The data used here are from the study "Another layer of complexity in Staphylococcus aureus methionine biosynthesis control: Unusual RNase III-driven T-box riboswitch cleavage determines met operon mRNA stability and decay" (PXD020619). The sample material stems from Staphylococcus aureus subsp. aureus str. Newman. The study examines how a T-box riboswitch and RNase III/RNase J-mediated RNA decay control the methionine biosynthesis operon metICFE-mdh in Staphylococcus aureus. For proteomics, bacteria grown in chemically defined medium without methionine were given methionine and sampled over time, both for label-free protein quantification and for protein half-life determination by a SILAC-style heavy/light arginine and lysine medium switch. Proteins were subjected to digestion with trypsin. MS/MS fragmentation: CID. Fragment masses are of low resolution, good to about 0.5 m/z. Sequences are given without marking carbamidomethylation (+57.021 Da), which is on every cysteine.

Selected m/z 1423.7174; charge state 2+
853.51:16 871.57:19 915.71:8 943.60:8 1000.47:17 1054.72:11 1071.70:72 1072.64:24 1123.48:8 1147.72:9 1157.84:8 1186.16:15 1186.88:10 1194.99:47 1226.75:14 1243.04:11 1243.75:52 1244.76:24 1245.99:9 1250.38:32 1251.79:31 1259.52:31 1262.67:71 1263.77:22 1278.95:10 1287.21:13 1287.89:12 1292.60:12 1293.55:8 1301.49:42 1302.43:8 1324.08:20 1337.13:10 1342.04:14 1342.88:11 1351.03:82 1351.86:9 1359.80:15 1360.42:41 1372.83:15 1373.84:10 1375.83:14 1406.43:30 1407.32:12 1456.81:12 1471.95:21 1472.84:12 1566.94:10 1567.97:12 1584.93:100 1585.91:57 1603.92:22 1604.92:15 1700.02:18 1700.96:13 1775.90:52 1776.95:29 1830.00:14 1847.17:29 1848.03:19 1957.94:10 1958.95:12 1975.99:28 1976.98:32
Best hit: SLEEGQKVEFDIVEGDRGEQAANVVK
Certainty: 99%
Matched intensity: 76% | Bonds covered: 13 of 25 | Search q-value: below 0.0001 | Source protein: Cold shock protein CspA (cspC, A0A0H3K7M2) | Observed mass: 2845.420 Da
Peak identities: 915.71 y9 | 1071.70 y10 | 1243.75 y12 | 1372.83 y13 | 1471.95 y14 | 1584.93 y15 | 1700.02 y16 | 1847.17 y17 | 1975.99 y18 | 1259.52 y23^2 | 871.57 b8 | 1000.47 b9 | 1147.72 b10 | 1262.67 b11 | 1375.83 b12 | 1603.92 b14 | 1775.90 b16 | 1251.79 b23^2 | 1301.49 b24^2 | 1351.03 b25^2 | 1054.72 y10-NH3 | 1226.75 y12-NH3 | 1566.94 y15-H2O | 1830.00 y17-NH3 | 1250.38 y23-H2O^2 | 853.51 b8-H2O | 1456.81 b13-H2O | 1194.99 y22^2 or b22^2 | 1072.64 y10+i | 1263.77 b11+i | 1373.84 y13+i | 1472.84 y14+i | 1585.91 y15+i | 1604.92 b14+i | 1700.96 y16+i | 1776.95 b16+i | 1848.03 y17+i | 1976.98 y18+i